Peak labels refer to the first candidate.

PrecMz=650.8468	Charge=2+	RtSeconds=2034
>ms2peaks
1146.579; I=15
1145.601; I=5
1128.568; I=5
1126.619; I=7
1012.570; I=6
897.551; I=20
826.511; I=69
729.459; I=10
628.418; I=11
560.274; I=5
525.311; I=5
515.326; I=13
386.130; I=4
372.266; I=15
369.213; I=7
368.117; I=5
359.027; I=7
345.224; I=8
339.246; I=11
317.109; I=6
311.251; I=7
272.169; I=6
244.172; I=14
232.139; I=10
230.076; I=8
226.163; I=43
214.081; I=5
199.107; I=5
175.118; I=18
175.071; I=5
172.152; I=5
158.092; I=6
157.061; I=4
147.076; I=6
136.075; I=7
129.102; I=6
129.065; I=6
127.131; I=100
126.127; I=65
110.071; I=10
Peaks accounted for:
y8 826.51
y9 897.55
y1 175.12
y5 515.33
y6 628.42
y7 729.46
y2 232.14
y3 345.22
internal GGD 230.08
y12 1126.62
internal PTLG 369.21
y10 1012.57
a2 147.08
y1-17 158.09
internal SGGD 317.11
b2 175.07
b3-18 214.08
b2-18 157.06
b5-18 386.13
Candidates, best first:
- SSGGDAPTLGIIGR	confident, 99%
Modifications: none; Chemical formula: C54H93N17O20; Mass error: +0.6 ppm; Intensity explained: 39%; Cleavages seen: 10 of 13; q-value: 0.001; Species: Actinosynnema pretiosum; Order taken from the database: G10-I11

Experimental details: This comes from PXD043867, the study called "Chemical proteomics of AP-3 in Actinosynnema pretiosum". organism=Actinosynnema pretiosum. The study asks which proteins of the ansamitocin P-3 (AP-3) producer Actinosynnema pretiosum bind its own product. Cell lysates were photo-crosslinked with an AP-3-derived diazirine-alkyne probe (QG-YNE) or a control probe lacking AP-3 (dead-YNE), enriched on streptavidin, and compared by TMT 2-plex in three assays with different UV exposure times. Sample conditions: strain: ATCC 31280; material: mycelium cell lysate; genotype: wild type; extract: photoaffinity probe pull-down, streptavidin enrichment; tmt mix: dead-YNE control probe (126) and QG-YNE AP-3 probe (127). The protease used was trypsin. Spectra from Orbitrap Fusion Lumos, fragmentation method HCD.